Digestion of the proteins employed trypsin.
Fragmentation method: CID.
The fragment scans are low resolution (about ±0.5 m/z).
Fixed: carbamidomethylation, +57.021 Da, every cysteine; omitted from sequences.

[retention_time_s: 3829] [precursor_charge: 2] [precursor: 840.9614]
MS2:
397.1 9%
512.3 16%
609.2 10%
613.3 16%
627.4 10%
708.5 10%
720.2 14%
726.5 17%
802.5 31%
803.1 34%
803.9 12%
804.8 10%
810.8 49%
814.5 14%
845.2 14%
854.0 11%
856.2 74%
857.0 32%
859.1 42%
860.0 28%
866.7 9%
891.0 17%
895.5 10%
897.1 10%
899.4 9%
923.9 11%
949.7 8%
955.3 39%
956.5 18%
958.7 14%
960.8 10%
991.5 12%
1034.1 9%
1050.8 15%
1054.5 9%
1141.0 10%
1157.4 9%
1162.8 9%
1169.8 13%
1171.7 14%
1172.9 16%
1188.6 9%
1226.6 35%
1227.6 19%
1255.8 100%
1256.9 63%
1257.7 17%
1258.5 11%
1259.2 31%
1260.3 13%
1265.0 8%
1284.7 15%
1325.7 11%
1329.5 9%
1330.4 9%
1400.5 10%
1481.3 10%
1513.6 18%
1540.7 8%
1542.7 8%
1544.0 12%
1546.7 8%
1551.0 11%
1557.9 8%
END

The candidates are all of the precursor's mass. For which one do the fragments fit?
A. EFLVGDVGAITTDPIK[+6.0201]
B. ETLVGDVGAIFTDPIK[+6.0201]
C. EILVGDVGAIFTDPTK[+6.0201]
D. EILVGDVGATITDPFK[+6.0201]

Candidate D.

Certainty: 99%
Peaks accounted for: 397.1 (y3); 512.3 (y4 or b5); 609.2 (b6-18); 613.3 (y5); 627.4 (b6); 708.5 (b7-18 or y6-18); 720.2 (y14^2+); 726.5 (y6 or b7); 955.3 (y9 or b10); 1054.5 (y10); 1169.8 (b12 or y11); 1226.6 (y12); 1227.6 (y12 isotope); 1284.7 (b13); 1325.7 (y13)